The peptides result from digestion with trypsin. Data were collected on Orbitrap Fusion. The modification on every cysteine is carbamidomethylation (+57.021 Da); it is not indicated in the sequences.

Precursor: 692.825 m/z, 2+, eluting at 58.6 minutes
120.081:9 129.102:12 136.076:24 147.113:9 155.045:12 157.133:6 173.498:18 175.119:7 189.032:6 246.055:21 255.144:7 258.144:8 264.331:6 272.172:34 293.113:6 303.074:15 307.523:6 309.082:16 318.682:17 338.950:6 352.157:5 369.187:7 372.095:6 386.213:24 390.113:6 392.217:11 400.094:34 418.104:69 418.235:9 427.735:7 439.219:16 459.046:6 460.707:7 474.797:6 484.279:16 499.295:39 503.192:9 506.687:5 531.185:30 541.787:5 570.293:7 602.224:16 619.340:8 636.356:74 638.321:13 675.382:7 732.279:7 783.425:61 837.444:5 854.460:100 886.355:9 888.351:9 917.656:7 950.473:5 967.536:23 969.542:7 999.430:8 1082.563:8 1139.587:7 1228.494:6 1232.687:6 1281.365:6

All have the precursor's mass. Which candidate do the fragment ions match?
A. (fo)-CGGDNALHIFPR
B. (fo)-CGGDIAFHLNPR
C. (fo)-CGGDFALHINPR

B, which is (fo)-CGGDIAFHLNPR. Count the b and y ions that match: 12 for A, 23 for B and 17 for C.

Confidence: fairly confident
Peaks accounted for:
imm F 120.081
y1 175.119
b1 189.032
b2 246.055
y2-NH3 255.144
y2 272.172
b3 303.074
y3-NH3 369.187
y3 386.213
y6++ 392.217
b4-H2O 400.094
b4 418.104
y7++ 427.735
y8++ 484.279
y4 499.295
a5 503.192
b5 531.185
y9++ 541.787
y10++ 570.293
b6 602.224
y5-NH3 619.340
y5 636.356
y6 783.425
y7-NH3 837.444
y7 854.460
b8 886.355
y8 967.536
b9 999.430
y9 1082.563
y10 1139.587